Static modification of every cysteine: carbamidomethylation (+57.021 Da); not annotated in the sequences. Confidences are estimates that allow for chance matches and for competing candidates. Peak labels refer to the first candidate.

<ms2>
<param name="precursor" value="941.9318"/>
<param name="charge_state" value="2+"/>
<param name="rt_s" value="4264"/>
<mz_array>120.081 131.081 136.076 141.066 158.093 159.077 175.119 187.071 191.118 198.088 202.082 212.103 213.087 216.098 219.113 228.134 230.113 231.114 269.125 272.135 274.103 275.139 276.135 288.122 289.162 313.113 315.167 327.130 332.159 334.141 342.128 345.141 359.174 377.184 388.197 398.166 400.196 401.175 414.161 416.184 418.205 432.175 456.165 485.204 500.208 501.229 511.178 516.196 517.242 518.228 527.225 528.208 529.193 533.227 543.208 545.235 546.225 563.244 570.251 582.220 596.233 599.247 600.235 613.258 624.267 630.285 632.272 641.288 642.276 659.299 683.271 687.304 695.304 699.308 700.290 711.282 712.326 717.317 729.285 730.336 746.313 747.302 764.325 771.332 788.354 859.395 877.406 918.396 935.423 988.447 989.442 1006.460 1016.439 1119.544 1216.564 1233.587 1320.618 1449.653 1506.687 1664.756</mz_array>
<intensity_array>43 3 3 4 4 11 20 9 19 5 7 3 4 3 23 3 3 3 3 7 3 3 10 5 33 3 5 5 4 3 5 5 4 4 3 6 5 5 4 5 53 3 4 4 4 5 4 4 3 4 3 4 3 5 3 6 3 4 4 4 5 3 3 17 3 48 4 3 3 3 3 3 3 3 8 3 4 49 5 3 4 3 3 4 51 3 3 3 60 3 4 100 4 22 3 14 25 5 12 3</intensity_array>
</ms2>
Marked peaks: 120.081 -> Imm-F, 131.081 -> GT-CO internal, 141.066 -> GT-H2O internal, 158.093 -> y1-NH3, 159.077 -> GT internal, 175.119 -> y1, 187.071 -> GE internal, 191.118 -> a2, 198.088 -> GTG-H2O internal, 202.082 -> SN internal, 212.103 -> AGT-H2O internal, 213.087 -> PD internal, 216.098 -> GTG internal, 219.113 -> b2, 228.134 -> NI internal, 230.113 -> AGT internal, 272.135 -> y2-NH3, 274.103 -> GES internal, 276.135 -> b3, 288.122 -> TGE internal, 289.162 -> y2, 315.167 -> SNI internal, 342.128 -> PDE internal, 345.141 -> GTGE internal, 359.174 -> b4-H2O, 377.184 -> b4, 400.196 -> y3-H2O, 401.175 -> y3-NH3, 418.205 -> y3, 533.227 -> y4, 545.235 -> b6-H2O, 563.244 -> b6, 613.258 -> y5-NH3, 630.285 -> y5, 632.272 -> b7-H2O, 699.308 -> y6-H2O, 700.290 -> y6-NH3, 717.317 -> y6, 746.313 -> b8-H2O, 747.302 -> b8-NH3, 764.325 -> b8, 771.332 -> y7-NH3, 788.354 -> y7, 859.395 -> b9-H2O, 877.406 -> b9, 918.396 -> y8-NH3, 935.423 -> y8, 988.447 -> y9-H2O, 989.442 -> y9-NH3, 1006.460 -> y9, 1119.544 -> y10, 1216.564 -> y11-NH3, 1233.587 -> y11, 1320.618 -> y12, 1449.653 -> y13, 1506.687 -> y14, 1664.756 -> y16
Best candidate: FAGTGESNIAFASPDENR, probability 99%
PTMs: none; Monoisotopic mass: 1881.8493 Da; Matched intensity: 83%; Bonds covered: 16 of 17; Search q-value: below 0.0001; Protein match: 2',3'-cyclic-nucleotide 2'-phosphodiesterase/3'-nucleotidase (cpdB, B4F2Y1); Protein positions: 553-570; Measured neutral mass: 1881.849 Da; Order not fixed by the main ion series: F1-A2

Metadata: Species listed for the study: Candida albicans and Proteus mirabilis HI4320. Digested with trypsin. The instrument in this experiment was Q Exactive HF.